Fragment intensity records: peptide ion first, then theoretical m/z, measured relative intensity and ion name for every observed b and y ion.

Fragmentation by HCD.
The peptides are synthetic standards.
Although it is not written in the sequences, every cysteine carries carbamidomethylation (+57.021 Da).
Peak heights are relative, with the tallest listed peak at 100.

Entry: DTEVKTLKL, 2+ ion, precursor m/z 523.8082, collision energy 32
132.102/49% y1 | 217.082/100% b2 | 260.197/84% y2 | 346.124/100% b3 | 351.250/9% y6^2 | 373.281/17% y3 | 415.771/11% y7^2 | 445.193/34% b4
458.261/37% b8^2 | 466.295/65% y8^2 | 474.329/40% y4 | 573.288/10% b5 | 602.424/97% y5 | 674.336/47% b6 | 701.492/93% y6 | 787.420/44% b7
830.535/94% y7 | 915.515/14% b8

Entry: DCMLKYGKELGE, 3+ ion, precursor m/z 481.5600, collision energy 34
148.060/100% y1 | 205.082/40% y2 | 276.065/91% b2 | 318.166/5% y3 | 324.646/1% b5^2 | 398.198/4% y7^2 | 407.105/27% b3 | 447.209/4% y4
462.245/42% y8^2 | 518.787/20% y9^2 | 520.189/4% b4 | 575.304/13% y5 | 584.308/27% y10^2 | 619.799/2% b10^2 | 632.325/34% y6 | 664.323/6% y11^2
795.388/37% y7 | 811.348/1% b6 | 868.369/1% b7 | 923.483/14% y8 | 1036.567/3% y9

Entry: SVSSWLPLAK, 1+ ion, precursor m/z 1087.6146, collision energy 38
147.113/14% y1 | 187.108/45% b2 | 218.150/67% y2 | 274.140/12% b3 | 331.234/23% y3 | 428.287/100% y4 | 541.371/10% y5

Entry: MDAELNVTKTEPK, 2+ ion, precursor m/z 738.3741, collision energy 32
147.113/8% y1 | 244.166/100% y2 | 247.075/63% b2 | 318.112/55% b3 | 373.208/4% y3 | 447.154/45% b4 | 458.759/3% y8^2 | 474.256/18% y4
515.301/12% y9^2 | 560.238/7% b5 | 579.822/9% y10^2 | 602.351/17% y5 | 615.340/36% y11^2 | 672.854/20% y12^2 | 703.398/57% y6 | 773.350/12% b7
802.467/34% y7 | 874.398/4% b8 | 916.510/90% y8 | 1002.492/1% b9 | 1029.594/55% y9 | 1103.540/5% b10 | 1158.636/18% y10 | 1229.674/15% y11
1232.583/26% b11 | 1344.701/8% y12